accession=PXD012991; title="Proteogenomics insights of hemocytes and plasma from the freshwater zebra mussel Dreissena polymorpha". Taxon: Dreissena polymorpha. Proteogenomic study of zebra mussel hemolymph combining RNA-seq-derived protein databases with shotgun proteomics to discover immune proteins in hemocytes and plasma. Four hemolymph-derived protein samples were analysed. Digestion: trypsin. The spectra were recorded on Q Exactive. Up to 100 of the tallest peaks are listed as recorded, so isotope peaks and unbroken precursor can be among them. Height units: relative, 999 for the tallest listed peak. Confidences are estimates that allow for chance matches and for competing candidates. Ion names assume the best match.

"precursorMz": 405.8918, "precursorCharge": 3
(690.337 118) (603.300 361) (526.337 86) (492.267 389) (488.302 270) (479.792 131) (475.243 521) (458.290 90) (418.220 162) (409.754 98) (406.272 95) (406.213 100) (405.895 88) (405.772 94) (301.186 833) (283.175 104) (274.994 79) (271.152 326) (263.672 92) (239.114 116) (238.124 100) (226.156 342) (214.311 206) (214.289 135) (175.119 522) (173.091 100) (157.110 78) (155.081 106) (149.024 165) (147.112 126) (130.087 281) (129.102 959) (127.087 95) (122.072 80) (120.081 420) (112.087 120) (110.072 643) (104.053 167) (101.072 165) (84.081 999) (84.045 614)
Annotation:
y1	147.11
y3	301.19
y5	526.34
y5 2+	263.67
b2	271.15
b3	418.22
b4	475.24
b4 2+	238.12
b5	603.30
b6	690.34
y1-H2O	129.10
y1-NH3	130.09
y3-H2O	283.18
imm. Q-NH3	84.05
imm. K-NH3	84.08
imm. Q	101.07
imm. R-NH3	112.09
imm. F	120.08
ID: RNFGQSPKPGK (high)
PTMs: none
Chemical formula: C53H86N18O15
Monoisotopic mass: 1214.6520 Da
Matched intensity: 60%
Protein: RRM domain-containing protein (DPMN_105258, A0A9D4H975)
Protein positions: 47-57
Organism: Dreissena polymorpha